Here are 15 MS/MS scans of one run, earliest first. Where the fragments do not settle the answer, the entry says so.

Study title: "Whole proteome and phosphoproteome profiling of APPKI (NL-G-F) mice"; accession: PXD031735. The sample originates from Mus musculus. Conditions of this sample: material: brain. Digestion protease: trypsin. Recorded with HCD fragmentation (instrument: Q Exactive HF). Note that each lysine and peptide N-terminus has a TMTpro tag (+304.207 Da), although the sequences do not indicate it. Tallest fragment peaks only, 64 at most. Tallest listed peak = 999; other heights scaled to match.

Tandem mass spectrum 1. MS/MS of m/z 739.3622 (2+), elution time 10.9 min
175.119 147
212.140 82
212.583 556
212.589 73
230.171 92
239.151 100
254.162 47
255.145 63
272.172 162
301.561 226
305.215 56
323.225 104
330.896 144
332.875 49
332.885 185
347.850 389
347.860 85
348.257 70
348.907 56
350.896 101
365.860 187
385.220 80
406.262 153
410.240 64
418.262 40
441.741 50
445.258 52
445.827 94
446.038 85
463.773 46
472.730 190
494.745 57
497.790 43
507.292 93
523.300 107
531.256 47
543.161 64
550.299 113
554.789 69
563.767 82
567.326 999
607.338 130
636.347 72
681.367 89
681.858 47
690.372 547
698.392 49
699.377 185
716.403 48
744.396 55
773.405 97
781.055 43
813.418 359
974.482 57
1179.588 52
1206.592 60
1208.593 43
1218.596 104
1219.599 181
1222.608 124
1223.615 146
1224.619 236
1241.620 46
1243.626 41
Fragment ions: 175.119 (y1); 254.162 (y2-H2O); 255.145 (y2-NH3); 272.172 (y2); 305.215 (intact tag); 406.262 (b1); 550.299 (y5-NH3); 554.789 (b8-H3PO4++); 567.326 (y5); 607.338 (b3); 636.347 (y6-H3PO4); 690.372 (precursor-H3PO4++); 716.403 (a4); 744.396 (b4); 773.405 (y7-H3PO4); 813.418 (b5-H3PO4); 974.482 (y9-H3PO4)
Sequences that fit: {"TSNHS[Phospho]PPTPR": "99%"}
Molecular formula: C53[13C]7H98N17[15N]2O22P | Cleavages seen: 6 of 9 | Organism: Mus musculus | Residues the ladder does not order: S2-N3, P6-T8

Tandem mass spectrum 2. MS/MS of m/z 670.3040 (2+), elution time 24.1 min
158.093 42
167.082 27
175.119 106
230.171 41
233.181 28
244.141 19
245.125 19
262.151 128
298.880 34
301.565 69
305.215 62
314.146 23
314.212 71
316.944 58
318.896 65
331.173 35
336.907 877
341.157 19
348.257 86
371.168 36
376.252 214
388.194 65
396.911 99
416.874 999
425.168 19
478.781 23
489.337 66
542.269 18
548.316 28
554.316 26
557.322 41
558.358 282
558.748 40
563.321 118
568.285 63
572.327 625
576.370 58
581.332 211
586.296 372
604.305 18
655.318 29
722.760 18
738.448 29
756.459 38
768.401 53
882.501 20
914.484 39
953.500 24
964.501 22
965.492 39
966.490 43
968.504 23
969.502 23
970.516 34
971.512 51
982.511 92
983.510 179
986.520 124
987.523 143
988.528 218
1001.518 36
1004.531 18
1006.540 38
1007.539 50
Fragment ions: 158.093 (y1-NH3); 175.119 (y1); 244.141 (y2-H2O); 245.125 (y2-NH3); 262.151 (y2); 305.215 (intact tag); 331.173 (y3-H3PO4); 348.257 (a1); 376.252 (b1); 388.194 (y4-H3PO4); 489.337 (b2); 558.358 (b3-H3PO4); 586.296 (y6-H3PO4); 756.459 (b5-H3PO4)
Sequences that fit: {"ALS[Phospho]PTGS[Phospho]SR": "80%", "ALS[Phospho]PTGSS[Phospho]R": "10%", "ALSPT[Phospho]GS[Phospho]SR": "5%"}
Organism: Mus musculus

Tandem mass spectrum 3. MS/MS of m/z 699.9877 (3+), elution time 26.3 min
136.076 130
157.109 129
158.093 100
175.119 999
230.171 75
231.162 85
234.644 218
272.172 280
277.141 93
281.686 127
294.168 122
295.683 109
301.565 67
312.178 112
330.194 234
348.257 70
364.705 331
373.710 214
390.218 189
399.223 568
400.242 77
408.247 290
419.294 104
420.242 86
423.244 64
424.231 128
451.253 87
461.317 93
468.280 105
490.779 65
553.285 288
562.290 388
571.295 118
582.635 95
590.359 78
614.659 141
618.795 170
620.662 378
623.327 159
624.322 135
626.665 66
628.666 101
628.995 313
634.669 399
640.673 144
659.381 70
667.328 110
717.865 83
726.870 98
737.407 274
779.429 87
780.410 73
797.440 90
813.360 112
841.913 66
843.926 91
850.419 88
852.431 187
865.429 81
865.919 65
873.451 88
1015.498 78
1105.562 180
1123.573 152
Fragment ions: 136.076 (imm Y); 157.109 (y1-H2O); 158.093 (y1-NH3); 175.119 (y1); 231.162 (b1++); 234.644 (y3++); 295.683 (b2++); 330.194 (b3-H3PO4++); 373.710 (b4-H3PO4++); 390.218 (y6-H3PO4++); 423.244 (b5-H3PO4++); 451.253 (y3-NH3); 461.317 (b1); 468.280 (y3); 562.290 (b7-H3PO4++); 590.359 (b2); 659.381 (b3-H3PO4); 667.328 (precursor-H3PO4+++); 779.429 (y6-H3PO4); 1123.573 (b7-H3PO4)
Sequences that fit: {"RES[Phospho]SVYDIS[Phospho]EHRR": "65%", "RES[Phospho]SVY[Phospho]DISEHRR": "25%", "RESS[Phospho]VYDIS[Phospho]EHRR": "5%"}
Organism: Mus musculus

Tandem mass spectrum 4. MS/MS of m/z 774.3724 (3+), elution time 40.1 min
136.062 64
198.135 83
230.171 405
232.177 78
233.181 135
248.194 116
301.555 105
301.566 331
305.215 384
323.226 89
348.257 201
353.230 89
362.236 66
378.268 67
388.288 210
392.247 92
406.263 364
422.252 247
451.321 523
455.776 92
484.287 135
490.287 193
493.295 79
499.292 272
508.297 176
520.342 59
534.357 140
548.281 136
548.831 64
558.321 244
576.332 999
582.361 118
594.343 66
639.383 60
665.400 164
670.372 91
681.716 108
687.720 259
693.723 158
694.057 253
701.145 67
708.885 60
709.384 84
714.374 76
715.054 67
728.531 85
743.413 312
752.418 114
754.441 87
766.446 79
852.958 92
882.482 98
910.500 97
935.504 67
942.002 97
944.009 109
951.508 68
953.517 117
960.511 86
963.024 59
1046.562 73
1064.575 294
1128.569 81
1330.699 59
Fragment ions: 305.215 (intact tag); 353.230 (PVR internal); 378.268 (a1); 406.263 (b1); 451.321 (y1); 493.295 (b2); 548.281 (b7-H3PO4++); 576.332 (b3-H3PO4); 582.361 (y2); 665.400 (y3-CH4SO); 766.446 (y4-CH4SO); 910.500 (y6-CH4SO); 1064.575 (y8-CH4SO); 1128.569 (y8)
Sequences that fit: {"TST[Phospho]PVRS[Phospho]PGGSTM[Oxidation]MK": "50%", "TSTPVRS[Phospho]PGGS[Phospho]TM[Oxidation]MK": "25%", "TSTPVRS[Phospho]PGGST[Phospho]M[Oxidation]MK": "15%"}
Organism: Mus musculus

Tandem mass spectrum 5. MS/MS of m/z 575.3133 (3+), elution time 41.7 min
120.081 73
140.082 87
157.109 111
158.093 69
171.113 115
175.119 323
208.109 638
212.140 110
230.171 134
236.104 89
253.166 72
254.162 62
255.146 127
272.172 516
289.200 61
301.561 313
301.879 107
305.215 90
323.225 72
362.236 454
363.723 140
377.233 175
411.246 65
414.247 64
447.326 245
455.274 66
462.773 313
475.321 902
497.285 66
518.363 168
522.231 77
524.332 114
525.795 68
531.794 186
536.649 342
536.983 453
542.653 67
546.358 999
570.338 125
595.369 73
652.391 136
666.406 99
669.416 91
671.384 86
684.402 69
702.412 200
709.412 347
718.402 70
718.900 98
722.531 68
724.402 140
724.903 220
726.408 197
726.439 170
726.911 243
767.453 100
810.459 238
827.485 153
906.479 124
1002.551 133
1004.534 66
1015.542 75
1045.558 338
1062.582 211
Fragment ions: 157.109 (y1-H2O); 158.093 (y1-NH3); 175.119 (y1); 254.162 (y2-H2O); 255.146 (y2-NH3); 272.172 (y2); 305.215 (intact tag); 362.236 (b1); 363.723 (y7++); 411.246 (y3-NH3); 414.247 (y8++); 447.326 (a2); 462.773 (y9++); 475.321 (b2); 497.285 (y10-H3PO4++); 518.363 (a3); 524.332 (y4-NH3); 542.653 (precursor-H3PO4+++); 546.358 (b3); 595.369 (y5-NH3); 652.391 (y6-NH3); 669.416 (y6); 702.412 (b5-H3PO4); 709.412 (y7-NH3); 726.439 (y7); 810.459 (y8-NH3); 827.485 (y8)
Sequences that fit: {"GLASS[Phospho]PTGGALRPR": "95%"}
Molecular formula: C64[13C]7H124N21[15N]2O24P | Cleavages seen: 9 of 13 | Organism: Mus musculus | Residues the ladder does not order: S4-S5, G9-R12

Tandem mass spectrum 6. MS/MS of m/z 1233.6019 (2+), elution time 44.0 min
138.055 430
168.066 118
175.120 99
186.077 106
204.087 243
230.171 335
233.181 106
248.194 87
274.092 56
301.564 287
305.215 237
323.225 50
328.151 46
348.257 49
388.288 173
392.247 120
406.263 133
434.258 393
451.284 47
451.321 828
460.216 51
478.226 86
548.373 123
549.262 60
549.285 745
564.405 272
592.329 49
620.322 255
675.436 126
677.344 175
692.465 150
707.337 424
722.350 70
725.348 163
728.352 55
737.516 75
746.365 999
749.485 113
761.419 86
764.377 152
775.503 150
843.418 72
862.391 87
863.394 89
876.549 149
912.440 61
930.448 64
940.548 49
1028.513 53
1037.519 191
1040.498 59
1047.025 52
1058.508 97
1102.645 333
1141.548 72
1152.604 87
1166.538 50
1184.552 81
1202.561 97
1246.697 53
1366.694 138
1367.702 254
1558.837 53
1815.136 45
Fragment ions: 305.215 (intact tag); 328.151 (PET internal); 406.263 (a1); 434.258 (b1); 451.321 (y1); 549.285 (b2); 564.405 (y2); 592.329 (a3); 620.322 (b3); 675.436 (y3-NH3); 677.344 (b4); 692.465 (y3); 746.365 (b5-H2O); 764.377 (b5); 775.503 (y4-CH4SO); 843.418 (b6-H2O); 876.549 (y5-CH4SO); 930.448 (b7-H2O); 940.548 (y5); 1058.508 (b8-H2O); 1102.645 (y7-CH4SO); 1202.561 (b10-H3PO4)
Sequences that fit: {"EDAGSPSQGS[Phospho]PETM[Oxidation]QLK": "65%", "EDAGSPS[Phospho]QGSPETM[Oxidation]QLK": "20%"}
Organism: Mus musculus

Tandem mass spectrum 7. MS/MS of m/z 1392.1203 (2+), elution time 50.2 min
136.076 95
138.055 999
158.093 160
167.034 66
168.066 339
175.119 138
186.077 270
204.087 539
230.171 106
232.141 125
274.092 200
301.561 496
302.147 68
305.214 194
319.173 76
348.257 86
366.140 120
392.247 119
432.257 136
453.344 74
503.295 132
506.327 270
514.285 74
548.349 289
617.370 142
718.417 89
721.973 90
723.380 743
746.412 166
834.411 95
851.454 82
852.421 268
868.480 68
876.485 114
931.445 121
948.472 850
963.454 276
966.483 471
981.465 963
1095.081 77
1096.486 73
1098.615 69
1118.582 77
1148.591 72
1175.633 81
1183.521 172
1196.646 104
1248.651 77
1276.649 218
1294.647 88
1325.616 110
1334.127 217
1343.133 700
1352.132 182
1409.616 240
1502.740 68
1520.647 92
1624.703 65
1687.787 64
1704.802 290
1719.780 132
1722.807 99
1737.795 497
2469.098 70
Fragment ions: 136.076 (imm Y); 158.093 (y1-NH3); 175.119 (y1); 232.141 (y2); 302.147 (y3-NH3); 305.214 (intact tag); 319.173 (y3); 392.247 (b1); 432.257 (y4); 503.295 (y5); 548.349 (b2); 617.370 (b3-H2O); 723.380 (y7); 746.412 (b4-H2O); 851.454 (b5); 852.421 (y8); 948.472 (b6-H2O); 963.454 (y9-H2O); 966.483 (b6); 981.465 (y9); 1096.486 (y10); 1148.591 (b8-H3PO4); 1183.521 (y11); 1276.649 (b9-H3PO4); 1343.133 (precursor-H3PO4++); 1409.616 (y13); 1502.740 (b11-H3PO4); 1520.647 (y14-NH3); 1704.802 (b13-H3PO4); 1719.780 (y16-H3PO4)
Sequences that fit: {"SRSESDLS[Phospho]QPESDEEGYALSGR": "55%", "SRS[Phospho]ESDLSQPESDEEGYALSGR": "40%", "SRSES[Phospho]DLSQPESDEEGYALSGR": "5%"}
Organism: Mus musculus

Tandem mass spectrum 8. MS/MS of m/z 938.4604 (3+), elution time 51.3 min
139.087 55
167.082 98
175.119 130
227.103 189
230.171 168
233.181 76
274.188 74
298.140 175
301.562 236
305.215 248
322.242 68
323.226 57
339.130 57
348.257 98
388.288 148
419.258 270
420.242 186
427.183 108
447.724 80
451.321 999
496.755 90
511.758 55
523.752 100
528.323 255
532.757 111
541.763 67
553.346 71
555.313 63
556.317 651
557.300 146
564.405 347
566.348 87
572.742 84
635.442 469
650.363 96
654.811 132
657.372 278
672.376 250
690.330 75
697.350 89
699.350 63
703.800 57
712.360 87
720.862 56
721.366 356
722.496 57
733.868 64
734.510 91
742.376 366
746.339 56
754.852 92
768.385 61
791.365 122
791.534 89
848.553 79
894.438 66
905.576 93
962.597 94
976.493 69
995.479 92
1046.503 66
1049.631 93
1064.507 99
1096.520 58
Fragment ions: 227.103 (PE internal); 298.140 (PEA internal); 305.215 (intact tag); 419.258 (b1); 427.183 (PEAE internal); 447.724 (b6-H3PO4++); 451.321 (y1); 528.323 (a2); 541.763 (b8-H3PO4++); 556.317 (b2); 564.405 (y2); 635.442 (y3); 654.811 (b10-H3PO4++); 690.330 (b11-H3PO4++); 703.800 (b10++); 734.510 (y4); 754.852 (b12-H3PO4++); 791.534 (y5); 848.553 (y6); 894.438 (b6-H3PO4); 905.576 (y7); 962.597 (y8); 1049.631 (y9)
Sequences that fit: {"NHPGS[Phospho]DTSPEAEASSGGGGVALK": "85%", "NHPGSDTS[Phospho]PEAEASSGGGGVALK": "10%"}
Molecular formula: C102[13C]14H188N29[15N]4O45P | Cleavages seen: 12 of 22 | Organism: Mus musculus | Residues the ladder does not order: P3-E10, A11-S14

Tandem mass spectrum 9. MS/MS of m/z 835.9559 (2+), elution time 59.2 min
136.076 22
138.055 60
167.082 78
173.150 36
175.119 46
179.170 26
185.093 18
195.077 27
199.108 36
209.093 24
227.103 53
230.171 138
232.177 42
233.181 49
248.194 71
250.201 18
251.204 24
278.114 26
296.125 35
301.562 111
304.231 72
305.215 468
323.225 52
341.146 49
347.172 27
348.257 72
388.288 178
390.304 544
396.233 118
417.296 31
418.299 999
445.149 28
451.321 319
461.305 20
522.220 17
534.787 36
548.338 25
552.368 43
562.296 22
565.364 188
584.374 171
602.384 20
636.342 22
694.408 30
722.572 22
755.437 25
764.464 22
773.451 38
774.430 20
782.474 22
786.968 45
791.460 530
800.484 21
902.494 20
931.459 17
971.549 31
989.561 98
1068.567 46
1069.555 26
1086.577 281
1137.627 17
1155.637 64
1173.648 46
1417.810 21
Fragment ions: 199.108 (PT internal); 209.093 (PE-H2O internal); 227.103 (PE internal); 305.215 (intact tag); 341.146 (PEN internal); 390.304 (a1); 396.233 (y4++); 418.299 (b1); 451.321 (y1); 548.338 (y2-NH3); 565.364 (y2); 584.374 (b3-H3PO4); 694.408 (y3); 773.451 (y4-H2O); 774.430 (y4-NH3); 782.474 (b5-H3PO4); 786.968 (precursor-H3PO4++); 791.460 (y4); 971.549 (y6-H2O); 989.561 (y6); 1155.637 (y8-H3PO4)
Sequences that fit: {"LPS[Phospho]PTPENK": "95%", "LPSPT[Phospho]PENK": "5%"}
Molecular formula: C59[13C]14H122N13[15N]4O24P | Cleavages seen: 6 of 8 | Organism: Mus musculus | Residues the ladder does not order: P2-S3, P4-T5

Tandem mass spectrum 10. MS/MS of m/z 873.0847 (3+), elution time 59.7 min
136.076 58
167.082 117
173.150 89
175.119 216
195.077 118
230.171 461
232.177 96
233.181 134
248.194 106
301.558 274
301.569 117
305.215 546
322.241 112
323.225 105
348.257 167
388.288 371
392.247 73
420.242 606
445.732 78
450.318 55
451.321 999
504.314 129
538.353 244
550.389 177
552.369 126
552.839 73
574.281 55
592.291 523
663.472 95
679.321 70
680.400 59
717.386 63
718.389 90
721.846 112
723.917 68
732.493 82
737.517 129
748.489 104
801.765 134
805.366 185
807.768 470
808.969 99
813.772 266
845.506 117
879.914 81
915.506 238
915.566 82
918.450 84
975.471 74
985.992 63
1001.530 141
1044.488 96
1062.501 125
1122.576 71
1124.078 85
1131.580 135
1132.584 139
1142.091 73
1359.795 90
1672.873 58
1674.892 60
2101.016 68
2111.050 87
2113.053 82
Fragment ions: 305.215 (intact tag); 392.247 (a1); 420.242 (b1); 451.321 (y1); 550.389 (y2); 552.839 (y7-H3PO4++); 574.281 (b3-H2O); 592.291 (b3); 663.472 (y3); 679.321 (b4); 680.400 (y10-H3PO4++); 723.917 (y11-H3PO4++); 732.493 (y4-H3PO4); 805.366 (b6-H3PO4); 808.969 (y13-H3PO4++); 918.450 (b7-H3PO4); 975.471 (b8-H3PO4); 1062.501 (b9-H3PO4); 1359.795 (y10-H3PO4)
Sequences that fit: {"DGDSGS[Phospho]LGSPSASRES[Phospho]LVK": "80%", "DGDSGS[Phospho]LGSPSAS[Phospho]RESLVK": "15%"}
Organism: Mus musculus

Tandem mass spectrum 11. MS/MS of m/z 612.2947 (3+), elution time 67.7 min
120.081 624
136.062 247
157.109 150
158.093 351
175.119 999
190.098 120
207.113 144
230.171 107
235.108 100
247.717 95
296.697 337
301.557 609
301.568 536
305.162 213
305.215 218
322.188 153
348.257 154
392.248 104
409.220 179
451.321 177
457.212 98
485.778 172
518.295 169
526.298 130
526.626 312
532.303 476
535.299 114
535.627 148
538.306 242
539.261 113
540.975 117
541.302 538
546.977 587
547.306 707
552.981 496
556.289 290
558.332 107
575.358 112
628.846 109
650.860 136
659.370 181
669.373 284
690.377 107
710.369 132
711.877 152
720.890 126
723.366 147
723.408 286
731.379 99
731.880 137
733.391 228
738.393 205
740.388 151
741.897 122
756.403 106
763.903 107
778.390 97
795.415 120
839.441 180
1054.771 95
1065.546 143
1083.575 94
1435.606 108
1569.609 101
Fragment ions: 120.081 (imm F); 157.109 (y1-H2O); 158.093 (y1-NH3); 175.119 (y1); 305.162 (y2-NH3); 305.215 (intact tag); 322.188 (y2); 409.220 (y3); 539.261 (y4-NH3); 556.289 (y4); 558.332 (b2-NH3); 575.358 (b2); 669.373 (y5); 738.393 (y6-H2O); 756.403 (y6); 839.441 (y7-H3PO4)
Sequences that fit: {"RNS[Phospho]RT[Phospho]SLFSFR": "65%", "RNS[Phospho]RTS[Phospho]LFSFR": "30%"}
Organism: Mus musculus

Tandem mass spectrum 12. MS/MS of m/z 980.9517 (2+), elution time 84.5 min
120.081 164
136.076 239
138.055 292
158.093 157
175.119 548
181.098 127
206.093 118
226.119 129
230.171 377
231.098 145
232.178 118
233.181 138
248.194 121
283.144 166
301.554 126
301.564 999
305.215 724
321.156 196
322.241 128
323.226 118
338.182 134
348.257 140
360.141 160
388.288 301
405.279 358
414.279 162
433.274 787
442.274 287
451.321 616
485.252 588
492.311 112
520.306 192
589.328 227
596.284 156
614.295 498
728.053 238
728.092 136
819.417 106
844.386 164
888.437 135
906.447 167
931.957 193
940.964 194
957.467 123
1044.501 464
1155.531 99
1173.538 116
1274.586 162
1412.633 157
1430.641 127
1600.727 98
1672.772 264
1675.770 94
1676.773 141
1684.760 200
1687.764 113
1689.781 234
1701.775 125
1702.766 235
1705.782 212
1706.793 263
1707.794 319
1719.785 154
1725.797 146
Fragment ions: 120.081 (imm F); 136.076 (imm Y); 158.093 (y1-NH3); 175.119 (y1); 231.098 (TE internal); 305.215 (intact tag); 321.156 (y2-NH3); 338.182 (y2); 360.141 (TEE internal); 405.279 (a1); 433.274 (b1); 485.252 (y3); 492.311 (a2); 520.306 (b2); 589.328 (b3-H3PO4); 596.284 (y4-H2O); 614.295 (y4); 819.417 (b5-H3PO4); 844.386 (y6); 906.447 (b6-H3PO4); 931.957 (precursor-H3PO4++); 957.467 (y7); 1044.501 (y8); 1155.531 (y9-H2O); 1173.538 (y9); 1274.586 (y10); 1430.641 (y12-H3PO4)
Sequences that fit: {"QSS[Phospho]TESITEEFYR": "95%"}
Molecular formula: C75[13C]7H127N18[15N]2O33P | Cleavages seen: 11 of 12 | Organism: Mus musculus | Residues the ladder does not order: T8-E9

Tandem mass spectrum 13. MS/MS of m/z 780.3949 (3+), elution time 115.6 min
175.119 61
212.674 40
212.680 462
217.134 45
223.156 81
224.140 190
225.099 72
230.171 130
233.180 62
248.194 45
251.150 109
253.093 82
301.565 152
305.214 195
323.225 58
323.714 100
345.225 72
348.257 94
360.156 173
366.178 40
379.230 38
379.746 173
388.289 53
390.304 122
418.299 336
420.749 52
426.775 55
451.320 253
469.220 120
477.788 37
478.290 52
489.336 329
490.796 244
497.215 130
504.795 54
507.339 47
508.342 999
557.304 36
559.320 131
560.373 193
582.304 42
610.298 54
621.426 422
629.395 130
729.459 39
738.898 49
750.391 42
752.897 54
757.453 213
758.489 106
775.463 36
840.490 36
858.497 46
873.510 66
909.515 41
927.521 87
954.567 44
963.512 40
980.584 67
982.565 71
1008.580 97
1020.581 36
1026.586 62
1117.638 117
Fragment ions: 223.156 (HL-CO internal); 225.099 (DH-CO internal); 251.150 (HL internal); 253.093 (DH internal); 305.214 (intact tag); 360.156 (PFD internal); 366.178 (DHL internal); 379.746 (y4++); 390.304 (a1); 418.299 (b1); 451.320 (y1); 489.336 (b2); 497.215 (PFDH internal); 508.342 (y2); 559.320 (y7++); 560.373 (b3); 610.298 (PFDHL internal); 621.426 (y3); 629.395 (b4-H3PO4); 757.453 (b5-H3PO4); 758.489 (y4); 858.497 (b6-H3PO4); 873.510 (y5); 1020.581 (y6); 1117.638 (y7)
Sequences that fit: {"LAAS[Phospho]QTS[Phospho]VPFDHLGK": "55%", "LAASQT[Phospho]S[Phospho]VPFDHLGK": "40%"}

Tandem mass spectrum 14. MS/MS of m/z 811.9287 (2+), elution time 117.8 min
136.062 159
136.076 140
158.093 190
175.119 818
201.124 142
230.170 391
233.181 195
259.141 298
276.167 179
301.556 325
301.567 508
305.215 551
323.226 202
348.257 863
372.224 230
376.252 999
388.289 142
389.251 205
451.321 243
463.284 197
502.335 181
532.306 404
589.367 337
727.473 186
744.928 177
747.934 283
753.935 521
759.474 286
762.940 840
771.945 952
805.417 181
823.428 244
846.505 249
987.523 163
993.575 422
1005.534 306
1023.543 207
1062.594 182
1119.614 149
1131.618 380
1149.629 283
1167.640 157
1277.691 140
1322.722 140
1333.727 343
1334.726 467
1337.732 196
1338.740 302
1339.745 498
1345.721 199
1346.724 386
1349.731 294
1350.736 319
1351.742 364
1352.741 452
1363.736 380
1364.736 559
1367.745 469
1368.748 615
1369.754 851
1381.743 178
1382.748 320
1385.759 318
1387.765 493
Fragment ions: 158.093 (y1-NH3); 175.119 (y1); 259.141 (y2-NH3); 276.167 (y2); 305.215 (intact tag); 348.257 (a1); 372.224 (y3-NH3); 376.252 (b1); 389.251 (y3); 463.284 (b2); 502.335 (y4); 532.306 (b3-H3PO4); 589.367 (y5); 759.474 (y7); 762.940 (precursor-H3PO4++); 823.428 (b6-H3PO4); 846.505 (y8); 993.575 (y9); 1023.543 (b8-H3PO4); 1062.594 (y10-H3PO4); 1149.629 (y11-H3PO4)
Sequences that fit: {"ASS[Phospho]FSGISILTR": "98%"}
Molecular formula: C62[13C]7H117N16[15N]2O24P | Cleavages seen: 10 of 11 | Organism: Mus musculus | Residues the ladder does not order: G6-I7

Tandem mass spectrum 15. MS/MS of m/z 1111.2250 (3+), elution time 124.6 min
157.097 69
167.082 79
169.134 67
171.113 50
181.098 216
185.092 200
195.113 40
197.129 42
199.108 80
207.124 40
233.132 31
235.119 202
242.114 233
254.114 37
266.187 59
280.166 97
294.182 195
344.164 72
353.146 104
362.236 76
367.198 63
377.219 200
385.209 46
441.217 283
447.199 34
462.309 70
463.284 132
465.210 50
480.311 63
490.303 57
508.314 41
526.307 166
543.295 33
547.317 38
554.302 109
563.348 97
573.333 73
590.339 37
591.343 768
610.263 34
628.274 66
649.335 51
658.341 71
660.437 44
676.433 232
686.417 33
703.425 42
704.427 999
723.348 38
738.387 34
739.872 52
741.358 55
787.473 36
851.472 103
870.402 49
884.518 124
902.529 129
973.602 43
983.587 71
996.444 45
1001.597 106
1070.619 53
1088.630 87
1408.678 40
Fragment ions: 169.134 (PV-CO internal); 171.113 (PT-CO internal); 181.098 (PT-H2O internal); 185.092 (y2-H3PO4); 195.113 (PP internal); 197.129 (PV internal); 199.108 (PT internal); 207.124 (PH-CO internal); 235.119 (PH internal); 242.114 (y3-H3PO4); 294.182 (PPV internal); 344.164 (PVM[Oxidation] internal); 362.236 (b1); 385.209 (PTVS internal); 441.217 (PPVM[Oxidation] internal); 463.284 (b2); 465.210 (PHTE internal); 554.302 (PPVM[Oxidation]I internal); 563.348 (a3); 573.333 (b3-H2O); 591.343 (b3); 628.274 (PHTEY internal); 676.433 (a4); 686.417 (b4-H2O); 704.427 (b4); 741.358 (PHTEYI internal); 884.518 (b6-H2O); 902.529 (b6); 973.602 (a7); 983.587 (b7-H2O); 1001.597 (b7); 1070.619 (b8-H2O); 1088.630 (b8); 1408.678 (y13-H3PO4)
Sequences that fit: {"GTQLPTVSPSPPVM[Oxidation]IPTVPHTEYIEGS[Phospho]P": "80%", "GTQLPTVSPS[Phospho]PPVM[Oxidation]IPTVPHTEYIEGSP": "5%"}
Organism: Mus musculus